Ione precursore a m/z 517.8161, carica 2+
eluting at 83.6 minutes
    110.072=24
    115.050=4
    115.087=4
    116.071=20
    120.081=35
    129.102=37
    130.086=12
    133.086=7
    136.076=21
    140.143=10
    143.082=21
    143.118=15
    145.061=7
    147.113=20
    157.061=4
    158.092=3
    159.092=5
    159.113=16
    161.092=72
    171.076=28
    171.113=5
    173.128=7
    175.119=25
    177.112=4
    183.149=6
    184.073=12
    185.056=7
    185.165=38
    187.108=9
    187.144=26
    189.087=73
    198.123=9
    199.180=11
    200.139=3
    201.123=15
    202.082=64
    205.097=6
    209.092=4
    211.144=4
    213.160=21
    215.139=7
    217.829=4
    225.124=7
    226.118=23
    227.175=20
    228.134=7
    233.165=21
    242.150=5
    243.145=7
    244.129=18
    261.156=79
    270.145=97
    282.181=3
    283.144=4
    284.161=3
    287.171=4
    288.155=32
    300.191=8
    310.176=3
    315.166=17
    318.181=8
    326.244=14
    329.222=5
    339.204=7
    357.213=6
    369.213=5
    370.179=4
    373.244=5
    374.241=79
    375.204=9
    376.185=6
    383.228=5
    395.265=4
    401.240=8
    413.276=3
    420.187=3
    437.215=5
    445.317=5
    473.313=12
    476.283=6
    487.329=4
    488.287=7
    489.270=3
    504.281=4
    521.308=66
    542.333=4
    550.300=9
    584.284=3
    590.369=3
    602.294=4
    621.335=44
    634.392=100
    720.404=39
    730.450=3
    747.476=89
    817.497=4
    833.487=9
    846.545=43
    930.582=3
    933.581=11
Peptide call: TSVILFLNK
ID confidence: 0.99
PTMs: none
Error: +0.4 ppm
Share of listed intensity explained: 64%
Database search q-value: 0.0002
Protein: G-protein alpha-subunit (A0A0F7SWB8)
Stretches of unproven order: none
Fragment matches:
m/z 634.39: y_5
m/z 270.15: b_3-H2O
m/z 747.48: y_6
m/z 261.16: y_2
m/z 374.24: y_3
m/z 189.09: b_2
m/z 161.09: a_2
m/z 521.31: y_4
m/z 846.55: y_7
m/z 185.17: internal-VI-CO
m/z 129.10: y_1-H2O
m/z 120.08: imm F
m/z 288.16: b_3
m/z 171.08: b_2-H2O
m/z 213.16: internal-VI
m/z 147.11: y_1
m/z 227.18: internal-IL
m/z 244.13: y_2-NH3
m/z 159.11: internal-SV-CO
m/z 326.24: internal-VIL
m/z 473.31: internal-VILF
m/z 130.09: y_1-NH3
m/z 199.18: internal-IL-CO
m/z 933.58: y_8
m/z 375.20: internal-FLN
m/z 187.11: internal-SV
m/z 401.24: b_4
m/z 300.19: internal-SVI
m/z 488.29: internal-LFLN
m/z 228.13: internal-LN
m/z 243.15: y_2-H2O
m/z 357.21: y_3-NH3
m/z 373.24: a_4
m/z 383.23: b_4-H2O
m/z 504.28: y_4-NH3
m/z 487.33: internal-ILFL
m/z 200.14: internal-LN-CO
m/z 730.45: y_6-NH3
m/z 282.18: internal-SVI-H2O
m/z 413.28: internal-SVIL

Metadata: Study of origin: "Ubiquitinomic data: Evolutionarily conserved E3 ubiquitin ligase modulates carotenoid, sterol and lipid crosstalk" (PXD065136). The sample originates from Phaffia rhodozyma. Sample conditions: strain: CBS 6938; genotype: wild type; material: cells; time: 12 h culture; extract: K-ε-GG ubiquitin remnant peptide enrichment. Proteins were proteolysed with trypsin. Which instrument and fragmentation? Q Exactive HF-X and HCD.